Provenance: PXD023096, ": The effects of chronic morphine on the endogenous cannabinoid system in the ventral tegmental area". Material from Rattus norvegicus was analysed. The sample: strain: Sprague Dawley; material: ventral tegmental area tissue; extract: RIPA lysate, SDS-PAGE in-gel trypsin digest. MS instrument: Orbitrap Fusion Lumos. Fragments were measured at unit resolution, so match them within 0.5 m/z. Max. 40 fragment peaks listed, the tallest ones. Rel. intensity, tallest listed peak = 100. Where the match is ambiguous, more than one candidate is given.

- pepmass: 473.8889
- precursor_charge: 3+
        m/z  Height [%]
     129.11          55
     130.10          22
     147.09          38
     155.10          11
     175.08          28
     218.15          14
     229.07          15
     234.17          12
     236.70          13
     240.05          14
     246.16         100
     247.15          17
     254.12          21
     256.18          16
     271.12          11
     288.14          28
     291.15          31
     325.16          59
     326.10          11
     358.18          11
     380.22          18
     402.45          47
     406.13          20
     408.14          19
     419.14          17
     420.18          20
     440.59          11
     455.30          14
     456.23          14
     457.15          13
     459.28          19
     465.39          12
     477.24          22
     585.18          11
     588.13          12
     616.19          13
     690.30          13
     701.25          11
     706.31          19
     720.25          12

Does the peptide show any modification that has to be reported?
Affirmative: oxidation on M4.

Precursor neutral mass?
First m/z − 1.00728, then × 3: 1418.645 Da.

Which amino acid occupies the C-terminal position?
Residue: lysine (K).

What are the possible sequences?
RPAM[+15.9949]LDNEADGSK
How sure: 99%

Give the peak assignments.
ion	m/z
y1	147.09
y2	234.17
y3	291.15
y4	406.13
y5	477.24
y7	720.25
b2	254.12
b3	325.16
b4(2+)	236.70
b7(2+)	408.14
a1 or y1-H2O	129.11

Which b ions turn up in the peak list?
b2, b3, b4 and b7.

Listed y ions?
y1, y2, y3, y4, y5 and y7.

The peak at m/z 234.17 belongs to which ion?
m/z: 234.17 | Ion: y2 | Description: the last 2 residues (SK), charge 1+